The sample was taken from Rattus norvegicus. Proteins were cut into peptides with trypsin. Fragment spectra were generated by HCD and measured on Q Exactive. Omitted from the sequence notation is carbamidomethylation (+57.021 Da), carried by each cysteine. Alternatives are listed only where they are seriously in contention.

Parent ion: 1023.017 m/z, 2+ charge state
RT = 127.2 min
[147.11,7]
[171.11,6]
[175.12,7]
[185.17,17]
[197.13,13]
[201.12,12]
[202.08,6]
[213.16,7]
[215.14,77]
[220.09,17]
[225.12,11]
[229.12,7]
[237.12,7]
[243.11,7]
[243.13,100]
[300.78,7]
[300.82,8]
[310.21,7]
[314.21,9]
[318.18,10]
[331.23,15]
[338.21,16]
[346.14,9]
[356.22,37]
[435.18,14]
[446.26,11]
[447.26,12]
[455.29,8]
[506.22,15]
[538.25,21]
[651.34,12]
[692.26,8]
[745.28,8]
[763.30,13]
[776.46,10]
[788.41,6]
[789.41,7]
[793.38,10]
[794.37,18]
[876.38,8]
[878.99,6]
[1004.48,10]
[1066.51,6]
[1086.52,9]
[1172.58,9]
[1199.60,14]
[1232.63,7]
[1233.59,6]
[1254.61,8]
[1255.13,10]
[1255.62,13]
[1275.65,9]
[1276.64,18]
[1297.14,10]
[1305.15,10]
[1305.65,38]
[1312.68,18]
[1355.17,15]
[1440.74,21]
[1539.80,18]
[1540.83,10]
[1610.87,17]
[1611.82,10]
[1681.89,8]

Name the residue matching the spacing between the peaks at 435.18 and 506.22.
That is a gap of 71.04, so it matches alanine (A) (residue mass 71.04).

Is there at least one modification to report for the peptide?
The answer is no.

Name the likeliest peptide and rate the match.
VAFTGSTEVGHLIQVAAGSSN
Match probability: 0.99

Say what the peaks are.
1440.74 (b14), 1539.80 (b15), 1312.68 (b13), 1610.87 (b16), 220.09 (y2), 506.22 (y6), 1199.60 (b12), 435.18 (y5), 793.38 (b8), 318.18 (b3), 1086.52 (b11), 346.14 (y4-H2O), 1681.89 (b17), 202.08 (y2-H2O), 171.11 (b2)

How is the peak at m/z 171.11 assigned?
You are looking at b2 at m/z 171.11, which corresponds to the first 2 residues (VA), charge 1+.

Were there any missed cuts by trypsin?
None.

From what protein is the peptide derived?
Aldehyde dehydrogenase, mitochondrial (Aldh2, P11884), residues 260 to 280.